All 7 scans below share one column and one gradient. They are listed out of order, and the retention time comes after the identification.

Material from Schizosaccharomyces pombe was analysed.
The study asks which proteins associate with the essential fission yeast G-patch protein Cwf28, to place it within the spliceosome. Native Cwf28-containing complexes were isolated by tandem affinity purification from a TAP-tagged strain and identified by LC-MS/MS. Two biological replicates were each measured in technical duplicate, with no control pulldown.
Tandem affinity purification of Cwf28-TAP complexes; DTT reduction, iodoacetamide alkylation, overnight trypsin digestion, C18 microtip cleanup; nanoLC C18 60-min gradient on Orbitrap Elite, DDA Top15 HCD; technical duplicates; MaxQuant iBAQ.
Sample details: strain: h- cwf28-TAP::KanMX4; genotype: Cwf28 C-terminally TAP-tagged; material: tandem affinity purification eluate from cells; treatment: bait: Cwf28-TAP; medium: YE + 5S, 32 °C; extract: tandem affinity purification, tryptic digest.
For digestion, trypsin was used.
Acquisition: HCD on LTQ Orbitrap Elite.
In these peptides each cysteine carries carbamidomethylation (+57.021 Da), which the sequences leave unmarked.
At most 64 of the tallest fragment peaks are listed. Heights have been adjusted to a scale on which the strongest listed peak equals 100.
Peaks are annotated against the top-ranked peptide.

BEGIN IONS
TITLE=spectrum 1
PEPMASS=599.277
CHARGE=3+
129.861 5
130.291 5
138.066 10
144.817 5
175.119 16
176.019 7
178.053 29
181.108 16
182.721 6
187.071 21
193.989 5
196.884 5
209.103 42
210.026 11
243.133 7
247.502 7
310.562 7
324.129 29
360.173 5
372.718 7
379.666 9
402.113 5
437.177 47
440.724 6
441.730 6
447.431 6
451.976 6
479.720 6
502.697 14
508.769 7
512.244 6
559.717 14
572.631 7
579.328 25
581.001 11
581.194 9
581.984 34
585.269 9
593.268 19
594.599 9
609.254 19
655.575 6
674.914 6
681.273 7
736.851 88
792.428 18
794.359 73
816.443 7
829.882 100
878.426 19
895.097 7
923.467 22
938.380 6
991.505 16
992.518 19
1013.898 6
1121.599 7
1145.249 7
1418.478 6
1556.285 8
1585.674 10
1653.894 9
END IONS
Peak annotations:
| m/z | ion |
|---|---|
| 175.119 | y1 |
| 579.328 | y5 |
| 792.428 | y8 |
| 923.467 | y9 |
| 736.851 | y13^2 |
| 794.359 | y14^2 |
| 829.882 | y15^2 |
| 209.103 | b2 |
| 324.129 | b3 |
| 379.666 | b6^2 |
| 437.177 | b7^2 |
| 502.697 | b8^2 |
| 559.717 | b10^2 |
| 609.254 | b11^2 |
| 681.273 | b13^2 |
| 181.108 | a2 |
| 593.268 | p-H2O^3 |
| 187.071 | internal AD |
Peptide matches:
1. HADYRDDMGGVGSFLR	confident, 99%
tR = 50.6 min

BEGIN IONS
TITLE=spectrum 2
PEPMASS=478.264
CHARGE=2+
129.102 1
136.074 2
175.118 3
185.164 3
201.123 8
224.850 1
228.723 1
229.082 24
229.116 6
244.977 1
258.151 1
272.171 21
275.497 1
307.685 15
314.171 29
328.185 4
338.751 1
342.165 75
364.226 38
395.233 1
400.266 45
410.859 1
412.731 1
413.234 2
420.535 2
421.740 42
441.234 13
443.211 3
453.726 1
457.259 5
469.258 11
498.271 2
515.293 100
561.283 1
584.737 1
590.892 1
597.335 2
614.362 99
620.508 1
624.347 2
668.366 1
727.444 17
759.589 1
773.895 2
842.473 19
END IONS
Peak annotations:
| m/z | ion |
|---|---|
| 175.118 | y1 |
| 272.171 | y2 |
| 400.266 | y3 |
| 515.293 | y4 |
| 258.151 | y4^2 |
| 614.362 | y5 |
| 307.685 | y5^2 |
| 727.444 | y6 |
| 364.226 | y6^2 |
| 842.473 | y7 |
| 421.740 | y7^2 |
| 229.082 | b2 |
| 342.165 | b3 |
| 441.234 | b4 |
| 498.271 | y4-NH3 |
| 597.335 | y5-NH3 |
| 412.731 | y7-H2O^2 |
| 314.171 | a3 |
| 469.258 | p-H2O^2 |
| 201.123 | internal DL-CO |
| 229.116 | internal DL |
| 328.185 | internal DLV |
| 443.211 | internal DLVD |
Peptide matches:
1. [Acetyl]-ADLVDKPR	confident, 99%
tR = 42.3 min

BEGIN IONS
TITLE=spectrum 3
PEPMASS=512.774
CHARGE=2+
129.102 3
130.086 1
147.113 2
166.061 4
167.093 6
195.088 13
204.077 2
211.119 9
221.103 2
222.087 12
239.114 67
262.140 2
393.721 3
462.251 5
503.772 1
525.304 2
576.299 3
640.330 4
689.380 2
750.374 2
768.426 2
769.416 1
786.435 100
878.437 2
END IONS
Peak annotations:
| m/z | ion |
|---|---|
| 147.113 | y1 |
| 262.140 | y2 |
| 576.299 | y5 |
| 689.380 | y6 |
| 786.435 | y7 |
| 393.721 | y7^2 |
| 462.251 | y8^2 |
| 239.114 | b2 |
| 878.437 | b8 |
| 129.102 | y1-H2O |
| 130.086 | y1-NH3 |
| 768.426 | y7-H2O |
| 769.416 | y7-NH3 |
| 221.103 | b2-H2O |
| 211.119 | a2 |
| 503.772 | p-H2O^2 |
| 525.304 | internal PLSNL |
| 640.330 | internal PLSNLD |
Peptide matches:
1. THPLSNLDK	confident, 99%
tR = 32.3 min

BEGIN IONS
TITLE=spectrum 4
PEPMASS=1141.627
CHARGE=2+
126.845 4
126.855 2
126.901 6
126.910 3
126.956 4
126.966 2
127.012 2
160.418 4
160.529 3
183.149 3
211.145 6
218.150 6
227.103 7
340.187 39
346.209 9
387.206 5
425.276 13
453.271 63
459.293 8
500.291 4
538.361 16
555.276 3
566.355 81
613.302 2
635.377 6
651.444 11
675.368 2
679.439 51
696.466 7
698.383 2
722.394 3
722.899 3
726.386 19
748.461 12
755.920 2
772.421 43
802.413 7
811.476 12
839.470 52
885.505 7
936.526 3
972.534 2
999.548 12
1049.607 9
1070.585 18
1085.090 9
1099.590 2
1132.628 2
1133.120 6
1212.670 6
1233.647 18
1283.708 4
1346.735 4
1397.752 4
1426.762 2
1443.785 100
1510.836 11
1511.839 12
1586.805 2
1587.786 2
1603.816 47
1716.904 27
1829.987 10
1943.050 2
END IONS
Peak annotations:
| m/z | ion |
|---|---|
| 218.150 | y2 |
| 346.209 | y3 |
| 459.293 | y4 |
| 675.368 | y6 |
| 772.421 | y7 |
| 885.505 | y8 |
| 999.548 | y9 |
| 1070.585 | y10 |
| 1233.647 | y11 |
| 1346.735 | y12 |
| 1443.785 | y13 |
| 722.394 | y13^2 |
| 1603.816 | y14 |
| 802.413 | y14^2 |
| 1716.904 | y15 |
| 1829.987 | y16 |
| 1085.090 | y19^2 |
| 211.145 | b2 |
| 340.187 | b3 |
| 453.271 | b4 |
| 566.355 | b5 |
| 679.439 | b6 |
| 839.470 | b7 |
| 936.526 | b8 |
| 1049.607 | b9 |
| 1212.670 | b10 |
| 1283.708 | b11 |
| 1397.752 | b12 |
| 1510.836 | b13 |
| 1426.762 | y13-NH3 |
| 183.149 | a2 |
| 425.276 | a4 |
| 538.361 | a5 |
| 651.444 | a6 |
| 811.476 | a7 |
| 1132.628 | p-H2O^2 |
| 1133.120 | p-NH3^2 |
| 227.103 | internal PE |
| 387.206 | internal ILC |
| 500.291 | internal IILC |
| 555.276 | internal PSELQ |
| 726.386 | internal PEIILC |
| 722.899 | y13^2 13C |
| 1511.839 | b13 13C |
Peptide matches:
1. IPEIILCPIYANLPSELQAK	confident, 99%
tR = 72.0 min

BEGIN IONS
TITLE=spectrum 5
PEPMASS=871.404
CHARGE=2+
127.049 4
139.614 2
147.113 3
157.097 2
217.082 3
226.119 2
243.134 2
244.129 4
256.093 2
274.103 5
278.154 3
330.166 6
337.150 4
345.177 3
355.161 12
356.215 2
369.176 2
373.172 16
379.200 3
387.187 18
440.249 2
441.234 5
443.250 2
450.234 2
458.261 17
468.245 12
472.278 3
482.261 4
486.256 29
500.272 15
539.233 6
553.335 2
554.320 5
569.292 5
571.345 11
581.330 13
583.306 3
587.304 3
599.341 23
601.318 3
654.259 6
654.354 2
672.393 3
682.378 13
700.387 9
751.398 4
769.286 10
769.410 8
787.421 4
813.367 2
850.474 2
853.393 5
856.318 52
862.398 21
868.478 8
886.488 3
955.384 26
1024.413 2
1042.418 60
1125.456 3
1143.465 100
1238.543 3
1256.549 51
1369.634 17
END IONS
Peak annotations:
| m/z | ion |
|---|---|
| 147.113 | y1 |
| 278.154 | y2 |
| 379.200 | y3 |
| 539.233 | y4 |
| 654.259 | y5 |
| 769.286 | y6 |
| 856.318 | y7 |
| 955.384 | y8 |
| 1042.418 | y9 |
| 1143.465 | y10 |
| 1256.549 | y11 |
| 1369.634 | y12 |
| 157.097 | b2 |
| 244.129 | b3 |
| 373.172 | b4 |
| 486.256 | b5 |
| 599.341 | b6 |
| 700.387 | b7 |
| 787.421 | b8 |
| 886.488 | b9 |
| 1024.413 | y9-H2O |
| 1125.456 | y10-H2O |
| 1238.543 | y11-H2O |
| 226.119 | b3-H2O |
| 355.161 | b4-H2O |
| 468.245 | b5-H2O |
| 581.330 | b6-H2O |
| 682.378 | b7-H2O |
| 769.410 | b8-H2O |
| 868.478 | b9-H2O |
| 345.177 | a4 |
| 458.261 | a5 |
| 571.345 | a6 |
| 672.393 | a7 |
| 862.398 | p-H2O^2 |
| 217.082 | internal SE |
| 243.134 | internal EL |
| 256.093 | internal GSE-H2O |
| 274.103 | internal GSE |
| 330.166 | internal SEL |
| 356.215 | internal ELL |
| 387.187 | internal GSEL |
| 443.250 | internal SELL |
Peptide matches:
1. VGSELLTSVSDDCTMK	confident, 99%
tR = 52.8 min

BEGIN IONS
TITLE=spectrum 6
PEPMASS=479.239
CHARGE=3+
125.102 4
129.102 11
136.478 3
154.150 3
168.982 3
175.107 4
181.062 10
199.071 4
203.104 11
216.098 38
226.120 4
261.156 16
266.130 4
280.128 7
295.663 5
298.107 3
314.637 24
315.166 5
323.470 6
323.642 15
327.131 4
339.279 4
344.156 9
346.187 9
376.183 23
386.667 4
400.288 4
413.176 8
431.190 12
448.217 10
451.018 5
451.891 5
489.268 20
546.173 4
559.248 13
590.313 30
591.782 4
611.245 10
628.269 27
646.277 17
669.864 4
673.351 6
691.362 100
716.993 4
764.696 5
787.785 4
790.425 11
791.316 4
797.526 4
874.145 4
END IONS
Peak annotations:
| m/z | ion |
|---|---|
| 261.156 | y2 |
| 376.183 | y3 |
| 489.268 | y4 |
| 590.313 | y5 |
| 295.663 | y5^2 |
| 691.362 | y6 |
| 346.187 | y6^2 |
| 790.425 | y7 |
| 216.098 | b2 |
| 431.190 | b4 |
| 559.248 | b5 |
| 646.277 | b6 |
| 129.102 | y1-H2O |
| 673.351 | y6-H2O |
| 199.071 | b2-NH3 |
| 413.176 | b4-H2O |
| 628.269 | b6-H2O |
| 175.107 | internal TT-CO |
| 203.104 | internal TT |
| 315.166 | internal QSV |
| 344.156 | internal QSQ |
Peptide matches:
1. SQSQQSVTTIDNK	confident, 99%
tR = 34.0 min

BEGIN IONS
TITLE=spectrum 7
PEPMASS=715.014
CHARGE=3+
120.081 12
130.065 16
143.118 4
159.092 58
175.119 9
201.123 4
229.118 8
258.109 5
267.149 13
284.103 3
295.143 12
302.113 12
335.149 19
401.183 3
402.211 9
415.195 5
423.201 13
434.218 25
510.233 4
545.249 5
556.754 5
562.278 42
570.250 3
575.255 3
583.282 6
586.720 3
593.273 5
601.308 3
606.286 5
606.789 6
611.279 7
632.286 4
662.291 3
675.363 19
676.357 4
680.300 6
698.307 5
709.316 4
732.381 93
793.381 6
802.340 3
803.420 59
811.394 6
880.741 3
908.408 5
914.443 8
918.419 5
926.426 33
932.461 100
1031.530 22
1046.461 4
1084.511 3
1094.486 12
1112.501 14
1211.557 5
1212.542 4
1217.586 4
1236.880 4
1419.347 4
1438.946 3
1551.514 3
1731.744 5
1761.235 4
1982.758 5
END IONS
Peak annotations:
| m/z | ion |
|---|---|
| 175.119 | y1 |
| 335.149 | y2 |
| 434.218 | y3 |
| 562.278 | y4 |
| 675.363 | y5 |
| 732.381 | y6 |
| 803.420 | y7 |
| 402.211 | y7^2 |
| 932.461 | y8 |
| 1031.530 | y9 |
| 295.143 | b2 |
| 423.201 | b3 |
| 510.233 | b4 |
| 611.279 | b5 |
| 698.307 | b6 |
| 811.394 | b7 |
| 926.426 | b8 |
| 1112.501 | b9 |
| 1211.557 | b10 |
| 545.249 | y4-NH3 |
| 914.443 | y8-H2O |
| 593.273 | b5-H2O |
| 680.300 | b6-H2O |
| 793.381 | b7-H2O |
| 908.408 | b8-H2O |
| 1094.486 | b9-H2O |
| 267.149 | a2 |
| 583.282 | a5 |
| 1084.511 | a9 |
| 201.123 | internal SI |
| 229.118 | internal ID |
| 258.109 | internal EAG |
| 302.113 | internal DW |
| 401.183 | internal DWV |
| 415.195 | internal IDW |
| 120.081 | imm F |
| 159.092 | imm W |
Peptide matches:
1. FFQSTSIDWVEAGLQVCR	confident, 99%
tR = 69.0 min